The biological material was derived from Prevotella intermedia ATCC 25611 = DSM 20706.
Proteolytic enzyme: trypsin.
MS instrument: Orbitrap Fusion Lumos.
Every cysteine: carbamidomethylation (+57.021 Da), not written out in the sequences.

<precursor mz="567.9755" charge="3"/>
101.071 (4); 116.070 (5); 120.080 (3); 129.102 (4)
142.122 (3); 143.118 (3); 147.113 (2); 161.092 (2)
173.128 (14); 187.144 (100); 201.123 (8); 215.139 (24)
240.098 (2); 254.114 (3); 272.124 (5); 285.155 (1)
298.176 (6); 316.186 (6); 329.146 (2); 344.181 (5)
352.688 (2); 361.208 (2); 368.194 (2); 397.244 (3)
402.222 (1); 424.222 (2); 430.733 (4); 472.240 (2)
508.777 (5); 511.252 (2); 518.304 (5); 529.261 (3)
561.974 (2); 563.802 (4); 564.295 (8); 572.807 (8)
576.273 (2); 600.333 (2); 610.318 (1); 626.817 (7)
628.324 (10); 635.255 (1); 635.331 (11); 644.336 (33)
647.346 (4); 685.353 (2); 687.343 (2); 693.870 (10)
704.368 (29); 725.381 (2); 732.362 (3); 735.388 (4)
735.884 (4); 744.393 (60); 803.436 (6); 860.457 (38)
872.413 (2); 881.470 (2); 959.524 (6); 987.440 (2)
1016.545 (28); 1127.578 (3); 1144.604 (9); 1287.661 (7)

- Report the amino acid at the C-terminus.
  Lysine (K).

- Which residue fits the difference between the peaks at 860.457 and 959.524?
  The gap is 99.067, which matches valine (V), residue mass 99.068.

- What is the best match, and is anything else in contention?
  1. TITVE[+14.0157]QGVGVGETNRK, 90%

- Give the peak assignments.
  a2	187.144
y14^2	744.393
y8	860.457
y12^2	644.336
y6	704.368
y10	1016.545
b2	215.139
int(TV-CO)	173.128
y12-H2O^2	635.331
y13^2	693.870
y11	1144.604
y11^2	572.807
int(TV)	201.123
y11-NH3^2	564.295
y12	1287.661
y9	959.524
b3	316.186
y7	803.436
b3-H2O	298.176
int(TVE[+14.0157])	344.181
y10^2	508.777
int(E[+14.0157]Q)	272.124
y4	518.304
y1-H2O	129.102
Imm-Q	101.071
y5	647.346
y14-NH3^2	735.884
y11-H2O^2	563.802
y14-H2O^2	735.388
y8^2	430.733
int(E[+14.0157]Q-H2O)	254.114
b4-H2O	397.244
y11-NH3	1127.578
int(E[+14.0157]QG)	329.146
y6^2	352.688
b7-H2O	725.381
y1	147.113
y13-NH3^2	685.353
parent-H2O^3	561.974
int(TVE[+14.0157]Q)	472.240
b9-H2O	881.470
y6-NH3	687.343
y7^2	402.222
int(QGV)	285.155

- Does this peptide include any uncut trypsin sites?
  After R15; 1 in total.

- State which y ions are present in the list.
  y1, y4, y5, y6, y7, y8, y9, y10, y11, y12, y13 and y14.

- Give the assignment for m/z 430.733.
  m/z 430.733 is labelled y8^2, which refers to the last 8 residues (GVGETNRK), charge 2+.

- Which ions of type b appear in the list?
  b2 and b3.